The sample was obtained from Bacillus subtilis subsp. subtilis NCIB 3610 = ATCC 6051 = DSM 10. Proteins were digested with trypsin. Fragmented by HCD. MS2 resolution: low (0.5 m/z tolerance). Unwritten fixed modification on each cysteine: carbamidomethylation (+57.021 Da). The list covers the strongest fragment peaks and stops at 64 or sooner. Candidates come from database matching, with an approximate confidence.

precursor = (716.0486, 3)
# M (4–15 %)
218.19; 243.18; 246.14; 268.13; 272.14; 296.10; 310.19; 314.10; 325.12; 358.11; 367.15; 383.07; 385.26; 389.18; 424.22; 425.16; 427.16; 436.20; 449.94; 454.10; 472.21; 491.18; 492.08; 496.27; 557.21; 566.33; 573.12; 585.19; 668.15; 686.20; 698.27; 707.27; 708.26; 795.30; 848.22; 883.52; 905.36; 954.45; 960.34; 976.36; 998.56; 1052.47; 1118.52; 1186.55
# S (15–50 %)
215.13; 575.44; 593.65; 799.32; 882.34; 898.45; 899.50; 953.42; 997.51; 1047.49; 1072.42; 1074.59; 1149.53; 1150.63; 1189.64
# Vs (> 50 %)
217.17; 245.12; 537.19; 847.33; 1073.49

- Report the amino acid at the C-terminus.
  That is arginine (R).

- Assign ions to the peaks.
  389.18,y3 +ITR
708.26,y6 +DGF
795.30,y7 +S
882.34,y8 +S
953.42,y9 +A
1052.47,y10 +V
1149.53,y11 +P
575.44,y11 2+
472.21,b4
573.12,b5 +T
686.20,b6 +I
799.32,b7 +L
898.45,b8 +V
449.94,b8 2+
997.51,b9 +V
566.33,y11-H2O 2+
454.10,b4-H2O
883.52,y8 isotope
899.50,b8 isotope
954.45,y9 isotope
998.56,b9 isotope
1150.63,y11 isotope

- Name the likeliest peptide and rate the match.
  NGYHTILVVPVASSDGFITR, high

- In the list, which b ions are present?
  b4, b5, b6, b7, b8 and b9.

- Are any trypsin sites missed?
  None were missed.